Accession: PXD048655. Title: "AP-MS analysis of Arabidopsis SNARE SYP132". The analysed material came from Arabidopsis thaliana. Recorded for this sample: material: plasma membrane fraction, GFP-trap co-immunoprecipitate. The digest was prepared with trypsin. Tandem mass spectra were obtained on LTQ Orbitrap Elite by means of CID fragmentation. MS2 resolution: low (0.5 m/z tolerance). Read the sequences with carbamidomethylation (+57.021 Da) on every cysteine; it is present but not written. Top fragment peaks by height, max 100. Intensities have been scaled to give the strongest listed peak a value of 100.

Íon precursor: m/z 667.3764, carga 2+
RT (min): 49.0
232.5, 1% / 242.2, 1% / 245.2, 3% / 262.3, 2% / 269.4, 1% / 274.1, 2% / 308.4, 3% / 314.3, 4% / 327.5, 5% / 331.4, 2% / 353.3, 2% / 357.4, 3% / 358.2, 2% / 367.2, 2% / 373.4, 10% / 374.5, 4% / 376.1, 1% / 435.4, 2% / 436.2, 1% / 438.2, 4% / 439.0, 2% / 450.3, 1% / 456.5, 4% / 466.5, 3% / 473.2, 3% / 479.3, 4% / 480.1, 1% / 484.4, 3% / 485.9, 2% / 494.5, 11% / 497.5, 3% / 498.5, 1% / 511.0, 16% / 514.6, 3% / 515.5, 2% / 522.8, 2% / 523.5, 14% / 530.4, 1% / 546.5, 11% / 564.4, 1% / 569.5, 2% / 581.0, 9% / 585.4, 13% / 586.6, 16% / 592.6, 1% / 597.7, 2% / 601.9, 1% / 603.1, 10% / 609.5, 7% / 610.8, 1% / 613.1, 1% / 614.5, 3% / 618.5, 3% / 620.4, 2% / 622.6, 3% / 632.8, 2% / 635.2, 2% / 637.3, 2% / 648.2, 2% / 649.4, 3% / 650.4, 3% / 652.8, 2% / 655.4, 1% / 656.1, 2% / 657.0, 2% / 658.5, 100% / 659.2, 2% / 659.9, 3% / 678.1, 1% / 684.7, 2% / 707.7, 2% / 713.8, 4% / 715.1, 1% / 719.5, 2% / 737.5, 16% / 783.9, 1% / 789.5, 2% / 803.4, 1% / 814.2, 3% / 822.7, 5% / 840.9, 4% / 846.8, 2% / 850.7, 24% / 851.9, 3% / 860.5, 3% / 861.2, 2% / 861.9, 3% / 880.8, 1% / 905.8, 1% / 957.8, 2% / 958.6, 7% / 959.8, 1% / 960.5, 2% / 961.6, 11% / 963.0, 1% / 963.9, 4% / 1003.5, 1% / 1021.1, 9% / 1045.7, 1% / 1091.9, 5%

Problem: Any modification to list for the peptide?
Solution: No, there is none to report.

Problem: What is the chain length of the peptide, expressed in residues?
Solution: It has 12 residues.

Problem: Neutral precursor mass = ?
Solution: 1332.738 Da, obtained as 2 × (m/z − 1.00728).

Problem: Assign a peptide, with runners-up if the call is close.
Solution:
1) ELAGILKDYVGR: 0.99

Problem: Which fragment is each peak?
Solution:
b4-H2O+	353.3
a5+	456.5
b5-H2O+	466.5
b5+	484.4
y4+	494.5
y9++	511.0
y10++	546.5
a6+	569.5
b6+	597.7
y11++	603.1
y5+	609.5
prec-H2O++	658.5
y6+	737.5
b8-H2O+	822.7
y7+	850.7
y7+ isotope	851.9
y8+	963.9
y10+	1091.9